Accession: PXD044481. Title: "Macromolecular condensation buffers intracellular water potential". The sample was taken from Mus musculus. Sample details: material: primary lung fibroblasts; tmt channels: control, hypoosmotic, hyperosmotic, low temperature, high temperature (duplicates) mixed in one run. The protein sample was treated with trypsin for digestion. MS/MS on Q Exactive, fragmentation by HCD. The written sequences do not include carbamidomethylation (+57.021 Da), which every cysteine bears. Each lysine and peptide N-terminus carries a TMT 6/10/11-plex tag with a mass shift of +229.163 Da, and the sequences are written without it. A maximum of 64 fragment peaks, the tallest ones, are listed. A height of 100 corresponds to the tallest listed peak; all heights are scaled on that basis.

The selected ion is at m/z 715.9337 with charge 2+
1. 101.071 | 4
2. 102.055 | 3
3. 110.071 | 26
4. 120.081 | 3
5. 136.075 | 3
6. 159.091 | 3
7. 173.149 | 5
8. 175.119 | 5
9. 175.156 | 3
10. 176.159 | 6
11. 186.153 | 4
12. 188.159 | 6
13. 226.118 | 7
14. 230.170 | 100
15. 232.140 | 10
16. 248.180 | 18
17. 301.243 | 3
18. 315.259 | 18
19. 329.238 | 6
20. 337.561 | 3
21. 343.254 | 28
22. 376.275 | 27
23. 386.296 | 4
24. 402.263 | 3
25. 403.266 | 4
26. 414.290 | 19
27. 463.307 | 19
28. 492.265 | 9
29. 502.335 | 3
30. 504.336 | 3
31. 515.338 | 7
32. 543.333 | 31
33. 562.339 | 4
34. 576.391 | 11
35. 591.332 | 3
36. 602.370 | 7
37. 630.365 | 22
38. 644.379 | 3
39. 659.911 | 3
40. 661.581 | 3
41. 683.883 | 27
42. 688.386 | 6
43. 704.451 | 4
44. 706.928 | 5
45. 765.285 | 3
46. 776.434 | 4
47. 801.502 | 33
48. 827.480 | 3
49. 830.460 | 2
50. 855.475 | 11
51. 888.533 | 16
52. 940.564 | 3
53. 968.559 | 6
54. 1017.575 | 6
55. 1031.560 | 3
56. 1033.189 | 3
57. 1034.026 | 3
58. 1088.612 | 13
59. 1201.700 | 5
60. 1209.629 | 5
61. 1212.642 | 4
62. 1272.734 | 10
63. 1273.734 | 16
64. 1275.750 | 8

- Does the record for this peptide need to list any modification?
  No.

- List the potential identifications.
  LAESPQLSK
Confidence: 0.99

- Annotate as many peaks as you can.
  101.071 Imm-Q | 102.055 Imm-E | 226.118 internal-PQ | 230.170 whole tag | 315.259 a1 | 343.254 b1 | 376.275 y1 | 386.296 a2 | 414.290 b2 | 463.307 y2 | 515.338 a3 | 543.333 b3 | 576.391 y3 | 602.370 a4 | 630.365 b4 | 704.451 y4 | 706.928 prec-H2O++ | 801.502 y5 | 827.480 a6 | 855.475 b6 | 888.533 y6 | 940.564 a7 | 968.559 b7 | 1017.575 y7 | 1088.612 y8

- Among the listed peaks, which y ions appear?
  y1, y2, y3, y4, y5, y6, y7 and y8.